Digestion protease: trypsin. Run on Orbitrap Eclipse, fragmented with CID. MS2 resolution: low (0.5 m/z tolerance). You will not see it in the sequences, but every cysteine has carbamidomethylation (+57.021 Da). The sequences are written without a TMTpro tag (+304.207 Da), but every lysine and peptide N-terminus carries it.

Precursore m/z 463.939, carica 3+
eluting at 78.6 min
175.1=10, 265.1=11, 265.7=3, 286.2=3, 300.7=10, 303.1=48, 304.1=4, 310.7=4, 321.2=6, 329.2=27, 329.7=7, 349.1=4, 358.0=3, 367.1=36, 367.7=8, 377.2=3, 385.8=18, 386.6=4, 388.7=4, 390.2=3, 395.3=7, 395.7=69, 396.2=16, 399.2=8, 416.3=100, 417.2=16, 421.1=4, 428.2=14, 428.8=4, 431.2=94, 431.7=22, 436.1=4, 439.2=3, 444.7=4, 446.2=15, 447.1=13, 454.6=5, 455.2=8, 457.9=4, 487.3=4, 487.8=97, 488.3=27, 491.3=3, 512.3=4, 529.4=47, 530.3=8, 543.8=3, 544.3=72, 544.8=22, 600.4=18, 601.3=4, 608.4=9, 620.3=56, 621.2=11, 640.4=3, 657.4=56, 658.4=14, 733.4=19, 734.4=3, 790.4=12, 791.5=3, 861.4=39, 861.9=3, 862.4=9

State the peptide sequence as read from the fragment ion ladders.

The neutral mass is 1388.795 Da for the 3+ precursor at m/z 463.939.

y series | from C-terminus | start H2O + H+ (19.018):
y1 175.1: +156.1 = R
y2 303.1: +128.0 = Q
y3 416.3: +113.2 = L/I
y4 529.4: +113.1 = L/I
y5 600.4: +71.0 = A
y6 657.4: +57.0 = G
From the final y ion to the whole peptide (MH+): 732.4 = a gap, left open

Series: b; read from: N-terminus; start: a proton (1.007):
b? 491.3: +490.3 = a gap that fits W, or A + D, or E + G, or S + V, after taking off the terminal +304.21 (order open)
b? 620.3: +129.0 = E
b? 733.4: +113.1 = L/I
b? 790.4: +57.0 = G
b? 861.4: +71.0 = A

These singly charged ions give only part of the sequence: <gap 490.3>ELGALLQR. Read L as L or I.

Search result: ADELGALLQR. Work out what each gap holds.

[TMTpro]-AD weighs 490.271, for the gap of 490.3.
Peptide mass: 1388.795 Da (calculated).

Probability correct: 99%
Annotation: y1 at 175.1 | y4(2+) at 265.1 | y2-NH3 at 286.2 | y5(2+) at 300.7 | y2 at 303.1 | y6(2+) at 329.2 | y7(2+) at 385.8 | b5(2+) at 395.7 | y3-NH3 at 399.2 | y3 at 416.3 | y3+i at 417.2 | b6(2+) at 431.2 | b7(2+) at 487.8 | b2 at 491.3 | y4-NH3 at 512.3 | y4 at 529.4 | y4+i at 530.3 | b8(2+) at 544.3 | y5 at 600.4 | y5+i at 601.3 | b9(2+) at 608.4 | b3 at 620.3 | b3+i at 621.2 | y6 at 657.4 | y6+i at 658.4 | b4 at 733.4 | b4+i at 734.4 | b5 at 790.4 | b5+i at 791.5 | b6 at 861.4